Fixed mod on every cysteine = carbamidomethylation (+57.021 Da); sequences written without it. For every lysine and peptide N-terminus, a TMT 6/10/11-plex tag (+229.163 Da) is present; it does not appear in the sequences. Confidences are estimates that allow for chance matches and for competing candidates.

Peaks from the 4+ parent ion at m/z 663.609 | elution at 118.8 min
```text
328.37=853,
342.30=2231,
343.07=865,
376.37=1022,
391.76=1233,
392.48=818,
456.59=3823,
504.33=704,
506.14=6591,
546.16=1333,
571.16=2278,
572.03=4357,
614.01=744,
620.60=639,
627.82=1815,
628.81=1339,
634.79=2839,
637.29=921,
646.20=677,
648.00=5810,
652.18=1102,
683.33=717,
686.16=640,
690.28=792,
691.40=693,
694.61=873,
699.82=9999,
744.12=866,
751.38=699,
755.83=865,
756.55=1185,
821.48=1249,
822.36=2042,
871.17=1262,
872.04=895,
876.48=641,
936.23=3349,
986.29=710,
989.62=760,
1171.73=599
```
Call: ANMHVEVMIPVLAHEVEM[Oxidation]K
Assignment confidence: 99%
PTMs: oxidation on M18 | Elemental formula: C111[13C]8H197N27[15N]2O32S3 | Calculated monoisotopic mass: 2650.4051 Da | Explained intensity: 53% | Bonds covered: 9 of 18 | From protein: Pyruvate, phosphate dikinase (PPDK, A0SNX6) | Organism: Paratrimastix pyriformis | Observed mass: 2650.407 Da | Stretches of unproven order: A1-M3, P10-E15, E17-K19
Fragment ions:
342.30  b(4)²⁺
376.37  y(1) or y(4)²⁺
391.76  b(5)²⁺
456.59  b(6)²⁺
504.33  y(11)³⁺
506.14  b(7)²⁺ or y(2)-NH3
546.16  b(3)
571.16  b(8)²⁺
627.82  b(9)²⁺
652.18  y(3)
683.33  b(4)
690.28  y(10)-H2O²⁺
699.82  y(10)²⁺
751.38  y(4)
755.83  y(11)²⁺
821.48  y(12)²⁺
871.17  y(13)²⁺

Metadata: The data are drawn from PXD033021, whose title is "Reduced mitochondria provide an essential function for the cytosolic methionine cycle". The sample is from Paratrimastix pyriformis. Sample details: material: cells; tmt channels: differential centrifugation subcellular fractions (LOPIT). Digest: trypsin. The measurements used Orbitrap Fusion as the mass spectrometer and CID for fragmentation. MS2 resolution: low (0.5 m/z tolerance).